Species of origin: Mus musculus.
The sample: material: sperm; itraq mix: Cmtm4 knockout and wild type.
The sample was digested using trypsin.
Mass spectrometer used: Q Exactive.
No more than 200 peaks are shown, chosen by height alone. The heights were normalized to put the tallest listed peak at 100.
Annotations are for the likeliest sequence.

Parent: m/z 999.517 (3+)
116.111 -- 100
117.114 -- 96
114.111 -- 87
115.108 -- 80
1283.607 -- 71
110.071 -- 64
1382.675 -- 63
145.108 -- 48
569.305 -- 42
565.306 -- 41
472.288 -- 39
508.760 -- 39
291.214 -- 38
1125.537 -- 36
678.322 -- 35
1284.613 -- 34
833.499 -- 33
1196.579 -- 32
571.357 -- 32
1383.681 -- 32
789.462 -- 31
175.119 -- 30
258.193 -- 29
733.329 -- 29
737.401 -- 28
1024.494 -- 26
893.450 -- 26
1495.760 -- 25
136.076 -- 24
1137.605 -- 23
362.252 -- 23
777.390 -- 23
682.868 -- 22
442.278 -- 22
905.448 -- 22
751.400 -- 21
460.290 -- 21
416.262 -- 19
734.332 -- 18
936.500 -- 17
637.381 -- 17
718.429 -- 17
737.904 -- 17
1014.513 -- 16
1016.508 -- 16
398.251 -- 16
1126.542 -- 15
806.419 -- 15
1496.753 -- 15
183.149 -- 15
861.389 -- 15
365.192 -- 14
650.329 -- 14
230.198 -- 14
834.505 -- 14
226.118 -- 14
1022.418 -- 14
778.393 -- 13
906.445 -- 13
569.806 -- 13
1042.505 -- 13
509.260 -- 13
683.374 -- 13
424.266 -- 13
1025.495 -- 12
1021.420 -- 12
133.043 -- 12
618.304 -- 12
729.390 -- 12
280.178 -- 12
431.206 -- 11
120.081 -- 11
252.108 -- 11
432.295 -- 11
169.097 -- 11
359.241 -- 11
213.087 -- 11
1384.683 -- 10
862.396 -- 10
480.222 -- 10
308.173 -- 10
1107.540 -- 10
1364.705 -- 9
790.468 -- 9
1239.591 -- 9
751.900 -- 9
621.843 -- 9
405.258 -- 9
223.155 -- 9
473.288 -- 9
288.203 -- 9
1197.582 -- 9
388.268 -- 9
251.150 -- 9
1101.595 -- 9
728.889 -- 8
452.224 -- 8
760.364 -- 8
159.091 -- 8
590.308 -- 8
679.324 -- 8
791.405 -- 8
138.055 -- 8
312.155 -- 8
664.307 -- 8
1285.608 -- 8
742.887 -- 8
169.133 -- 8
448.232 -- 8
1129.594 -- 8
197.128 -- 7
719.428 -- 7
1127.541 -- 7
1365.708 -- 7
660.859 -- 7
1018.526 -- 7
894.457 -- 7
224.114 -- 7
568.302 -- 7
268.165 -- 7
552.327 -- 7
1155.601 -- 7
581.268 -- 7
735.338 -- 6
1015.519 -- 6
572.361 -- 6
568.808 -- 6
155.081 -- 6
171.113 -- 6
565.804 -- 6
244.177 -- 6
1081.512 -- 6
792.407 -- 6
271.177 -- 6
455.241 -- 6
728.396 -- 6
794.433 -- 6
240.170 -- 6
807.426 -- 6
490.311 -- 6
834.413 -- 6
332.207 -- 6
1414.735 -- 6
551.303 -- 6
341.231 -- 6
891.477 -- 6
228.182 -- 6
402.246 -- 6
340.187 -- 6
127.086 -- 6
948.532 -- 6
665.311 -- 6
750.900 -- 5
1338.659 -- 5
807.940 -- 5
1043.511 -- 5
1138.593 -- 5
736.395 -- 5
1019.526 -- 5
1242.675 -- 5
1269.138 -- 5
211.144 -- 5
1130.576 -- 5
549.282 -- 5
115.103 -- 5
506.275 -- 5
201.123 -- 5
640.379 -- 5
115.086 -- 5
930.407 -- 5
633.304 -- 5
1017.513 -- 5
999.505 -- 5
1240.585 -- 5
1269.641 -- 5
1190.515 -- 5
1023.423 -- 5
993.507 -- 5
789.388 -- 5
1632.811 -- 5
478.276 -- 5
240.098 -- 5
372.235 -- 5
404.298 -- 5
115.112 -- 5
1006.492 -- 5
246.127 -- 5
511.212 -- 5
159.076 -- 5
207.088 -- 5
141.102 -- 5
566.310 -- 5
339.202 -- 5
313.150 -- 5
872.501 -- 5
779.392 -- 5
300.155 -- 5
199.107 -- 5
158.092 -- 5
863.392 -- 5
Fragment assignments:
291.214 → y1
405.258 → y2
552.327 → y3
794.433 → y5
258.193 → b1
1016.508 → b7
508.760 → b7++
1129.594 → b8
565.306 → b8++
1242.675 → b9
621.843 → b9++
1283.607 → y20-NH3++
230.198 → a1
1101.595 → a8
993.507 → prec-H2O+++
120.081 → immonium F
159.091 → immonium W
145.108 → whole tag
114.111 → reporter
115.103 → reporter
115.108 → reporter
115.112 → reporter
116.111 → reporter
117.114 → reporter
509.260 → b7++ isotope
565.804 → b8++ isotope
566.310 → b8++ 2nd isotope
1017.513 → b7 isotope
Candidate sequences:
1) [iTRAQ4plex]-LREETENLLIVTANEM[Oxidation]WNQFNK[iTRAQ4plex] | 90%
PTMs: an iTRAQ 4-plex tag on the N-terminus, oxidation on M16 and an iTRAQ 4-plex tag on K22 | Chemical formula: C126[13C]6H210N34[15N]2O41S | Theoretical neutral mass: 2995.5317 Da | Cleavages seen: 8 of 21 | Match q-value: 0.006 | From protein: Tektin-3 (Tekt3, Q6X6Z7) | Protein positions: 321-342 | Species: Mus musculus | Stretches of unproven order: R2-N7, I10-W17, N18-Q19